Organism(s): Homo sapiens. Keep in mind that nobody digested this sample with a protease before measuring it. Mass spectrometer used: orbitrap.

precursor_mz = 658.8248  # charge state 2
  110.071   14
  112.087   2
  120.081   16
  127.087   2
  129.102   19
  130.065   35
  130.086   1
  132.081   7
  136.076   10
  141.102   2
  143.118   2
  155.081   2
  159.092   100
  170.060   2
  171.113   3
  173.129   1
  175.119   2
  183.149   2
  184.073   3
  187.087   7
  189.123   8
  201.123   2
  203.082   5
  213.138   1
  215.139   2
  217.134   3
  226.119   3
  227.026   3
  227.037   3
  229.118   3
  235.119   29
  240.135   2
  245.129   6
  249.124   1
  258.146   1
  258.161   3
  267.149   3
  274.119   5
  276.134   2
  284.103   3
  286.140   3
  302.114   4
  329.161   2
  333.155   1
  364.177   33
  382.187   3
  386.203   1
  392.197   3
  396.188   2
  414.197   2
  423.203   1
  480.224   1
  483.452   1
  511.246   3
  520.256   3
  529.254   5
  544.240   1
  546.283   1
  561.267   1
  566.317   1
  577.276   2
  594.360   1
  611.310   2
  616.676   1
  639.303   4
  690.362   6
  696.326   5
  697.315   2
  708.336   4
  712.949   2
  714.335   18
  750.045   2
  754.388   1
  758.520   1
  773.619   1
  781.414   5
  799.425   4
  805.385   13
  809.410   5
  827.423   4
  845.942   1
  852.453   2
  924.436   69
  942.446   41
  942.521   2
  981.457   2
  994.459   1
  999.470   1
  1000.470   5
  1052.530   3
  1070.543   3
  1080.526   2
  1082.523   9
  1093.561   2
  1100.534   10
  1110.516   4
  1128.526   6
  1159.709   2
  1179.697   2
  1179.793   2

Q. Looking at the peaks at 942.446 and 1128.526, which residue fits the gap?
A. The interval measures 186.080 and matches tryptophan (W), residue mass 186.079.

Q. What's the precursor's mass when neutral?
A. Multiplying (m/z − 1.00728) by 2 gives a neutral mass of 1315.635 Da.

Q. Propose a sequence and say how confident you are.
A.
1. HPFFQGLDWVA - 0.99

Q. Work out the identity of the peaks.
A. 189.12 (y2+), 1082.52 (y9+), 235.12 (b2+), 382.19 (b3+), 529.25 (b4+), 329.16 (b5++), 714.34 (b6+), 827.42 (b7+), 942.45 (b8+), 1128.53 (b9+), 171.11 (y2-H2O+), 364.18 (b3-H2O+), 511.25 (b4-H2O+), 639.30 (b5-H2O+), 696.33 (b6-H2O+), 697.32 (b6-NH3+), 809.41 (b7-H2O+), 924.44 (b8-H2O+), 1110.52 (b9-H2O+), 799.43 (a7+), 1100.53 (a9+), 201.12 (internal-LD-CO), 217.13 (internal-PF-CO), 229.12 (internal-LD), 245.13 (internal-PF), 274.12 (internal-DW-CO), 276.13 (internal-FQ), 286.14 (internal-GLD), 302.11 (internal-DW), 333.16 (internal-FQG), 392.20 (internal-PFF), 414.20 (internal-QGLD), 423.20 (internal-FFQ), 480.22 (internal-FFQG), 520.26 (internal-PFFQ), 577.28 (internal-PFFQG), 690.36 (internal-PFFQGL), 110.07 (Imm-H), 120.08 (Imm-F), 159.09 (Imm-W)

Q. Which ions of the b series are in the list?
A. b2, b3, b4, b5, b6, b7, b8 and b9.